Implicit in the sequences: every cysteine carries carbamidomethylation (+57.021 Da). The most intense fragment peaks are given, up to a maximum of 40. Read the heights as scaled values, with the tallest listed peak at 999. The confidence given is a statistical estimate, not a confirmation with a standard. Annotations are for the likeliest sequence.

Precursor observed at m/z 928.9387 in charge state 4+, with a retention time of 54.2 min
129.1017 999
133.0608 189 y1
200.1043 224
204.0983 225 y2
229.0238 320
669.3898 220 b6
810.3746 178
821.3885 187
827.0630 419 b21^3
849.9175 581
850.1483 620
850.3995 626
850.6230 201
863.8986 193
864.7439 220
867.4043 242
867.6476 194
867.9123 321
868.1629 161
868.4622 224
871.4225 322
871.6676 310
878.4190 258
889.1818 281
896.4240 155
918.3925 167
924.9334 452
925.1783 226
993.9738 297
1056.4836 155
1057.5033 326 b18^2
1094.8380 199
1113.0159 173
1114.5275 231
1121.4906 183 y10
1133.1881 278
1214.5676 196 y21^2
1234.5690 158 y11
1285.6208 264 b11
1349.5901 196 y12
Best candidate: KVAQLEAQCQEPCKDTVQIHDITGKDCQDIAN, high
Formula: C152H250N46O56S3
Error: -0.9 ppm
Cleavages seen: 8 of 31
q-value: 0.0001
Species: Homo sapiens
Observed mass: 3711.726 Da

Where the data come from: Source species: Homo sapiens. Conditions of this sample: material: frontal cortex; clinical group: Alzheimer's disease. The protease here was Lys-N. MS/MS on Orbitrap Eclipse, fragmentation by HCD.